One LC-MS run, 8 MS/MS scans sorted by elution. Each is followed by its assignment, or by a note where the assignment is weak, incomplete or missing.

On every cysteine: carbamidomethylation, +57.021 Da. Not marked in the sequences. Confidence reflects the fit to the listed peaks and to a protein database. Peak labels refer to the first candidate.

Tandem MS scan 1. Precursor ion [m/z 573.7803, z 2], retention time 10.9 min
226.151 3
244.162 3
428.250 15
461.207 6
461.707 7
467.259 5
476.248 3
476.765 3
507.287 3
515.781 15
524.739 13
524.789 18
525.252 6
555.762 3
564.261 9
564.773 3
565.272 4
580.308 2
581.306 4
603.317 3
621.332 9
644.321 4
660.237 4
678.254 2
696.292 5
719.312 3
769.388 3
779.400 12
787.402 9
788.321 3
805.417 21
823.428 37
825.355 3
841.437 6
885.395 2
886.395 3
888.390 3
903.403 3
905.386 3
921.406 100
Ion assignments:
ion	m/z
y2	244.162
y4	428.250
y6	696.292
y8	921.406
y8++	461.207
y9++	525.252
b2	226.151
b6	719.312
b8	903.403
y8-H3PO4	823.428
b6-H3PO4	621.332
b8-H3PO4	805.417
b8-H2O	885.395
precursor-H3PO4++	524.789
precursor-H2O++	564.773
precursor-NH3++	565.272
b8-H2O isotope	886.395
Likeliest peptide: PKPQTS(+79.97)PSPK [0.85]; or PKPQT(+79.97)SPSPK [0.10]
Modified residues: phosphorylation on S6 | Calculated mass: 1145.5482 Da | Cleavages seen: 5 of 9 | Observed mass: 1145.546 Da

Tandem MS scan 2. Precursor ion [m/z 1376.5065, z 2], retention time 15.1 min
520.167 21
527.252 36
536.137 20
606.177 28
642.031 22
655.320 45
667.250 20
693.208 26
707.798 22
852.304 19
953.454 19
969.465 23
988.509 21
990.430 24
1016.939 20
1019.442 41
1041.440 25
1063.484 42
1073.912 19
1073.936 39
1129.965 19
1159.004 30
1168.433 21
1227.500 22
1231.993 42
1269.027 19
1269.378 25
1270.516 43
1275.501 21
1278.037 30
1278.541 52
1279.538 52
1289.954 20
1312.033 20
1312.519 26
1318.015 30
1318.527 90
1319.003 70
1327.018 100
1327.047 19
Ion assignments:
ion	m/z
y4	527.252
y5	655.320
b6	606.177
b7	693.208
y11-NH3	1318.527
precursor-H3PO4++	1327.018
Likeliest peptide: SDGACDSPSS(+79.97)DKENSS(+79.97)QIAQDHQK with an M+1 precursor [0.15]; or SDGACDSPS(+79.97)SDKENSS(+79.97)QIAQDHQK with an M+1 precursor [0.15]; or SDGACDSPSS(+79.97)DKENS(+79.97)SQIAQDHQK with an M+1 precursor [0.05]; or SDGACDSPS(+79.97)SDKENS(+79.97)SQIAQDHQK with an M+1 precursor [0.05]
Observed mass: 2750.998 Da (M+1 peak)

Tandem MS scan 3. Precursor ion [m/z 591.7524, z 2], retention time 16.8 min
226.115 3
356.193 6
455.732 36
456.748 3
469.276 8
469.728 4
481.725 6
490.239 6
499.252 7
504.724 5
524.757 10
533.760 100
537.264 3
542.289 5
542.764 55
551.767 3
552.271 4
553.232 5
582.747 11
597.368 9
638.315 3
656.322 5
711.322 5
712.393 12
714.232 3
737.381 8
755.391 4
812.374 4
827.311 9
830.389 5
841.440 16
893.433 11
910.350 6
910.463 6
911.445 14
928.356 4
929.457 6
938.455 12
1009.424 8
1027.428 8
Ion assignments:
ion	m/z
y3	356.193
y4	469.276
y5	597.368
y6	712.393
y7	841.440
y8++	504.724
b6	714.232
b7	827.311
b8	928.356
b9	1027.428
y8-H3PO4	910.463
y8-H3PO4++	455.732
y9-H3PO4++	499.252
b8-H3PO4	830.389
b8-H2O	910.350
b9-H3PO4	929.457
b9-H2O	1009.424
precursor-H3PO4++	542.764
precursor-H2O++	582.747
Likeliest peptide: SSS(+79.97)EDKITVH [0.98]
Modified residues: phosphorylation on S3 | Calculated mass: 1181.4965 Da | Cleavages seen: 8 of 9 | Observed mass: 1181.490 Da

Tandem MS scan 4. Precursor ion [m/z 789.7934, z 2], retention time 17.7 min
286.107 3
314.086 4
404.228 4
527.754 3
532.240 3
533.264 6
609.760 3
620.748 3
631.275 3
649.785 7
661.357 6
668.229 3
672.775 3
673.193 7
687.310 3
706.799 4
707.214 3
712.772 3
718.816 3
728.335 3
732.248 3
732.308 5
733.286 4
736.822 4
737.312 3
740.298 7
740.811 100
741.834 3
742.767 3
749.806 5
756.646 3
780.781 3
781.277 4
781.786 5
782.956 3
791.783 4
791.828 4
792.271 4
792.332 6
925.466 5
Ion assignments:
ion	m/z
y3	404.228
y4	533.264
y5	661.357
b6-H3PO4	673.193
precursor-H3PO4++	740.811
precursor-H2O++	780.781
precursor-NH3++	781.277
precursor-NH3++ isotope	781.786
Likeliest peptide: S(+79.97)DEDEDFKEQTR [0.55]
Observed mass: 1577.572 Da

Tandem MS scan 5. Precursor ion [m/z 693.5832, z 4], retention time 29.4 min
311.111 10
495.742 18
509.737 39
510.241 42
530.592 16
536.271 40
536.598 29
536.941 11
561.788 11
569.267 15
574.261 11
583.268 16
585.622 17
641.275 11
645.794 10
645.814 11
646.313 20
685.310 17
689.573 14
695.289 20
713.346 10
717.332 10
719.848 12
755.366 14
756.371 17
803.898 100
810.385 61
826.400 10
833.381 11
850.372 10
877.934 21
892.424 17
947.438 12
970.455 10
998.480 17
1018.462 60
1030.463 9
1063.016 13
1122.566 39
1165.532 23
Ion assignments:
ion	m/z
y7	713.346
y8	810.385
y11	1122.566
y11++	561.788
y14++	719.848
y15++	755.366
y16++	803.898
y16+++	536.271
y21++	998.480
b9	833.381
b11	947.438
b12	1018.462
b12++	509.737
b13	1165.532
b13++	583.268
b13-H2O++	574.261
b12++ isotope	510.241
Likeliest peptide: PAENVHGAGGGAFPASQTPSKPASADGHR [0.90]
Modified residues: none | Calculated mass: 2770.3172 Da | Cleavages seen: 10 of 28 | Observed mass: 2770.304 Da

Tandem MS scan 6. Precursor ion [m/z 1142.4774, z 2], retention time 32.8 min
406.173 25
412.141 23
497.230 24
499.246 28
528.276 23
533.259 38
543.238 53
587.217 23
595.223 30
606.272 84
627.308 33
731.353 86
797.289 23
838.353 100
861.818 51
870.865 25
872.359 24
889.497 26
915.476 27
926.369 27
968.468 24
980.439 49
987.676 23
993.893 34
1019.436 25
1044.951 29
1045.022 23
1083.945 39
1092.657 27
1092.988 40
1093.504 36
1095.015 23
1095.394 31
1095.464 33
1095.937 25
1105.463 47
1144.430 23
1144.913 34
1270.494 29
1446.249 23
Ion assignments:
ion	m/z
y5	533.259
y7	731.353
b6	499.246
b8	627.308
y21-NH3++	1105.463
precursor-H3PO4++	1093.504
Likeliest peptide: GAVAAEGAS(+79.97)DTEREEPTESQGL [0.35]; or GAVAAEGASDT(+79.97)EREEPTESQGL [0.15]
Observed mass: 2282.940 Da

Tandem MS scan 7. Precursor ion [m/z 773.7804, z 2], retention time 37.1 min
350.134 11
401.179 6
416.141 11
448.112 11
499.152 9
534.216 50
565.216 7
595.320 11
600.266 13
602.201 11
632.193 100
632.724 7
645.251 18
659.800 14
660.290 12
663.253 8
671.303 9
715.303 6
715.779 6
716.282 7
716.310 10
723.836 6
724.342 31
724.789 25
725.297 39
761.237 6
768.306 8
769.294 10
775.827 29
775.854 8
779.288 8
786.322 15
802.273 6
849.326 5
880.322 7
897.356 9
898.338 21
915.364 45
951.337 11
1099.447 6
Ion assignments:
ion	m/z
y3	448.112
y5	632.193
y6	761.237
b6	600.266
b7	671.303
b8	786.322
b9	915.364
b11	1099.447
y3-H3PO4	350.134
y5-H3PO4	534.216
y6-H3PO4	663.253
y8-H3PO4	849.326
b8-H2O	768.306
b8-NH3	769.294
b9-H2O	897.356
b9-NH3	898.338
precursor-H3PO4++	724.789
int. ENGD	416.141
precursor-H3PO4++ isotope	725.297
Likeliest peptide: ALENGDADEPSFS(+79.97)D [0.90]
Modified residues: phosphorylation on S13 | Calculated mass: 1545.5508 Da | Cleavages seen: 5 of 13 | Observed mass: 1545.546 Da

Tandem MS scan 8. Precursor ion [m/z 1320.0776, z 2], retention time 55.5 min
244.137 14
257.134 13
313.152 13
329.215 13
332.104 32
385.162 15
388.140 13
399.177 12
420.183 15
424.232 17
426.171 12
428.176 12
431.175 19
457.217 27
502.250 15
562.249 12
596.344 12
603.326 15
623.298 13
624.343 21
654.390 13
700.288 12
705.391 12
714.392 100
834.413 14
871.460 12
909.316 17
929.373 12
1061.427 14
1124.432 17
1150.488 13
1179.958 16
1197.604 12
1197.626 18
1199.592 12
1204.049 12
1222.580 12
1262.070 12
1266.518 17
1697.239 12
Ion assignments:
ion	m/z
y6	714.392
y11	1197.626
b10-NH3	929.373
Likeliest peptide: AVSEDVSNGSSGSPS(+79.97)PGDTLPWNLGK with an M+1 precursor [0.20]; or AVSEDVSNGSSGS(+79.97)PSPGDTLPWNLGK with an M+1 precursor [0.15]; or AVSEDVSN(+0.98)GSS(+79.97)GSPSPGDTLPWNLGK [0.15]
Observed mass: 2638.141 Da (M+1 peak)

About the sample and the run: The specimen is from Homo sapiens. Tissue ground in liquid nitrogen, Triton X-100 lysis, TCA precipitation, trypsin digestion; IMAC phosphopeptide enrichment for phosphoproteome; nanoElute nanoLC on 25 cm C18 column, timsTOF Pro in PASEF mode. Proteins were digested with trypsin.